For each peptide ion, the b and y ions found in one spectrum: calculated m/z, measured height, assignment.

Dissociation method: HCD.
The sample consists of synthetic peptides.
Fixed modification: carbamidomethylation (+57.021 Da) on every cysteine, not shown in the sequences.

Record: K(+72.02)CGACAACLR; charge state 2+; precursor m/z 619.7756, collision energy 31
(175.119, 84) (y1)
(288.203, 30) (y2)
(396.162, 2) (b7 2+)
(418.175, 100) (b3)
(489.213, 10) (b4)
(519.718, 4) (y9 2+)
(1038.428, 1) (y9)

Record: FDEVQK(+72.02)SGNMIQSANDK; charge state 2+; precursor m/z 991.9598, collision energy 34
(147.113, 8) (y1)
(262.140, 12) (y2)
(263.103, 75) (b2)
(376.183, 26) (y3)
(392.145, 100) (b3)
(447.220, 23) (y4)
(491.214, 20) (b4)
(534.252, 54) (y5)
(662.310, 44) (y6)
(775.394, 28) (y7)
(1077.485, 30) (b9)
(1077.499, 30) (y10)
(1164.531, 56) (y11)
(1364.647, 34) (y12)
(1492.706, 13) (y13)

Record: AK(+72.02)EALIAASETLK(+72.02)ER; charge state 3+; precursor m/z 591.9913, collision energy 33
(175.119, 29) (y1)
(252.642, 1) (y3 2+)
(272.160, 26) (b2)
(304.162, 22) (y2)
(309.184, 3) (y4 2+)
(349.708, 8) (b6 2+)
(359.708, 3) (y5 2+)
(385.226, 14) (b7 2+)
(401.203, 25) (b3)
(420.745, 3) (b8 2+)
(472.240, 30) (b4)
(504.278, 65) (y3)
(585.324, 70) (b5)
(617.362, 52) (y4)
(698.408, 52) (b6)
(718.409, 100) (y5)
(769.445, 21) (b7)
(840.483, 6) (b8)
(847.452, 39) (y6)
(934.484, 70) (y7)
(1005.521, 33) (y8)
(1076.558, 24) (y9)
(1189.642, 3) (y10)

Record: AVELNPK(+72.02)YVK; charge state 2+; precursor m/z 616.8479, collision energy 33
(147.113, 18) (y1)
(171.113, 74) (b2)
(246.181, 6) (y2)
(300.155, 33) (b3)
(353.710, 7) (y5 2+)
(409.245, 20) (y3)
(410.732, 1) (y6 2+)
(413.239, 2) (b4)
(527.282, 2) (b5)
(609.361, 10) (y4)
(706.413, 100) (y5)
(820.456, 47) (y6)
(933.540, 34) (y7)
(1062.583, 52) (y8)

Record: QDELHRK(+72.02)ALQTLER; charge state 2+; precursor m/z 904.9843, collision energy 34
(175.119, 18) (y1)
(646.352, 28) (y5)
(759.436, 11) (y6)
(830.473, 3) (y7)
(979.496, 60) (b7)
(1050.533, 100) (b8)
(1163.617, 57) (b9)

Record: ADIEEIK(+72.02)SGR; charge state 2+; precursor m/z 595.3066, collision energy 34
(175.119, 100) (y1)
(187.071, 25) (b2)
(232.140, 20) (y2)
(300.155, 27) (b3)
(319.172, 59) (y3)
(429.198, 10) (b4)
(479.740, 4) (b8 2+)
(519.289, 79) (y4)
(558.241, 8) (b5)
(632.373, 61) (y5)
(761.415, 88) (y6)
(890.458, 72) (y7)
(1003.542, 11) (y8)

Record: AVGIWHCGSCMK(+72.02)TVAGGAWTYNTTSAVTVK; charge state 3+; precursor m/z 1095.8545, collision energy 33
(147.113, 41) (y1)
(171.113, 36) (b2)
(228.134, 30) (b3)
(246.181, 19) (y2)
(347.229, 80) (y3)
(446.297, 29) (y4)
(517.334, 34) (y5)
(604.366, 39) (y6)
(664.357, 36) (b6)
(705.414, 48) (y7)
(806.462, 35) (y8)
(881.409, 29) (b8)
(920.505, 81) (y9)
(1083.568, 88) (y10)
(1184.616, 100) (y11)
(1370.695, 68) (y12)
(1555.775, 47) (y15)
(1626.812, 48) (y16)

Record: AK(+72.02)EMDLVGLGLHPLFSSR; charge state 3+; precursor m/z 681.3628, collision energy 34
(175.119, 33) (y1)
(262.151, 5) (y2)
(272.160, 59) (b2)
(349.183, 6) (y3)
(401.203, 20) (b3)
(422.227, 12) (y7 2+)
(496.251, 10) (y4)
(592.333, 32) (y11 2+)
(641.867, 27) (y12 2+)
(647.271, 6) (b5)
(698.409, 11) (y13 2+)
(706.388, 100) (y6)
(755.922, 6) (y14 2+)
(821.443, 11) (y15 2+)
(843.447, 36) (y7)
(885.964, 15) (y16 2+)
(956.531, 10) (y8)
(1013.553, 47) (y9)
(1126.637, 8) (y10)
(1183.658, 71) (y11)
(1282.727, 18) (y12)

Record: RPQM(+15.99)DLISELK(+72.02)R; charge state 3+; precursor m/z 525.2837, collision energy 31
(175.119, 26) (y1)
(191.614, 1) (b3 2+)
(244.663, 1) (y3 2+)
(254.161, 13) (b2)
(265.131, 6) (b4 2+)
(322.645, 19) (b5 2+)
(352.701, 4) (y5 2+)
(375.235, 7) (y2)
(379.187, 7) (b6 2+)
(382.220, 7) (b3)
(409.243, 1) (y6 2+)
(435.729, 4) (b7 2+)
(479.245, 1) (b8 2+)
(488.319, 30) (y3)
(523.298, 1) (y8 2+)
(529.255, 3) (b4)
(617.362, 16) (y4)
(644.282, 65) (b5)
(704.394, 100) (y5)
(709.371, 1) (y11 2+)
(757.366, 52) (b6)
(817.478, 21) (y6)
(870.450, 4) (b7)
(930.562, 1) (y7)
(957.482, 1) (b8)
(1045.589, 1) (y8)
(1086.525, 1) (b9)
(1199.609, 1) (b10)

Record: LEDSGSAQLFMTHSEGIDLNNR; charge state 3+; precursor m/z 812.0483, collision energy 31
(175.119, 40) (y1)
(243.134, 100) (b2)
(289.162, 8) (y2)
(358.161, 16) (b3)
(372.704, 4) (y6 2+)
(403.205, 10) (y3)
(445.193, 11) (b4)
(516.289, 26) (y4)
(577.781, 3) (y10 2+)
(628.305, 19) (y11 2+)
(631.316, 29) (y5)
(767.359, 27) (y13 2+)
(788.342, 4) (b8)
(801.421, 20) (y7)
(823.901, 22) (y14 2+)
(923.449, 10) (y16 2+)
(930.464, 6) (y8)
(966.965, 5) (y17 2+)
(995.476, 26) (y18 2+)
(1017.496, 15) (y9)
(1038.992, 8) (y19 2+)
(1096.505, 50) (y20 2+)
(1154.555, 8) (y10)
(1161.027, 12) (y21 2+)
(1179.535, 2) (b11)
(1255.603, 19) (y11)
(1280.583, 4) (b12)
(1386.643, 8) (y12)
(1646.796, 1) (y14)
(1774.854, 1) (y15)

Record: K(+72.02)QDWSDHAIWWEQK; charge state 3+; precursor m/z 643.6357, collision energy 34
(147.113, 100) (y1)
(275.171, 40) (y2)
(329.182, 75) (b2)
(404.214, 23) (y3)
(444.209, 35) (b3)
(485.207, 27) (b7 2+)
(520.725, 33) (b8 2+)
(549.280, 22) (y8 2+)
(590.293, 50) (y4)
(743.349, 19) (y11 2+)
(776.373, 77) (y5)
(800.863, 30) (y12 2+)
(832.347, 15) (b6)
(889.457, 38) (y6)
(960.494, 48) (y7)
(1040.443, 14) (b8)
(1097.553, 14) (y8)
(1153.527, 28) (b9)

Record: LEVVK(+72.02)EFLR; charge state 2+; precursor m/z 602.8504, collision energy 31
(175.119, 42) (y1)
(243.134, 100) (b2)
(288.203, 10) (y2)
(342.202, 26) (b3)
(382.719, 3) (y5 2+)
(432.253, 6) (y6 2+)
(435.271, 8) (y3)
(564.314, 31) (y4)
(641.387, 1) (b5)
(764.430, 73) (y5)
(770.429, 3) (b6)
(863.499, 60) (y6)
(917.498, 1) (b7)
(962.567, 81) (y7)
(1091.609, 15) (y8)

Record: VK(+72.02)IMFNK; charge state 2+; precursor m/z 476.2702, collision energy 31
(147.113, 34) (y1)
(261.156, 42) (y2)
(300.192, 82) (b2)
(403.217, 1) (b6 2+)
(408.224, 45) (y3)
(413.276, 32) (b3)
(426.736, 18) (y6 2+)
(539.265, 44) (y4)
(544.316, 7) (b4)
(652.349, 100) (y5)
(691.385, 3) (b5)
(852.465, 49) (y6)